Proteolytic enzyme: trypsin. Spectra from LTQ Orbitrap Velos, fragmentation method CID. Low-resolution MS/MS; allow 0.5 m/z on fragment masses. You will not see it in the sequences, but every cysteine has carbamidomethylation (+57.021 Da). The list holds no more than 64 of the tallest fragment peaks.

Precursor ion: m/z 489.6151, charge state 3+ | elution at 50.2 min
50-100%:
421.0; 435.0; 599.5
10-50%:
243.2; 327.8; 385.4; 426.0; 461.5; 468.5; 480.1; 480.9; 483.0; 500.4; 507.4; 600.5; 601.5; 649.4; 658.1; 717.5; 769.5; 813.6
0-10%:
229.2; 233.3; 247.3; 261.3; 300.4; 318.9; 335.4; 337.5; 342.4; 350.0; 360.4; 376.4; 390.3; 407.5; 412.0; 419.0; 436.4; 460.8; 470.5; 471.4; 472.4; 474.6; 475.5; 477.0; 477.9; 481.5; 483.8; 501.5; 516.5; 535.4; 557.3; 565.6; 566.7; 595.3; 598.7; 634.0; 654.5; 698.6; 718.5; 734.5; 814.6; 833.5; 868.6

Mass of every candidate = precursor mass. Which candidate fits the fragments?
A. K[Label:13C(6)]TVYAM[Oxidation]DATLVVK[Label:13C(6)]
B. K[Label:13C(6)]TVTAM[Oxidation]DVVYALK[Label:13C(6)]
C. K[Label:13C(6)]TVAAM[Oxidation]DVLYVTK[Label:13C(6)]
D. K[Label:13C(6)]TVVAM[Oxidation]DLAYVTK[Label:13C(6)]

Best fit: B
Compare the matched b and y ions: 6 for A, 24 for B, 5 for C and 5 for D.

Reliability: near certain, 99%
Annotation: {"337.5": "y3", "500.4": "y4", "599.5": "y5", "698.6": "y6", "350.0": "y6++", "813.6": "y7", "407.5": "y7++", "480.9": "y8++", "516.5": "y9++", "335.4": "b3", "436.4": "b4", "507.4": "b5", "654.5": "b6", "327.8": "b6++", "769.5": "b7", "385.4": "b7++", "868.6": "b8", "435.0": "b8++", "318.9": "b6-H2O++", "426.0": "b8-H2O++", "475.5": "b9-H2O++", "658.1": "b12++ or y12-H2O++", "501.5": "y4 13C", "600.5": "y5 13C", "814.6": "y7 13C"}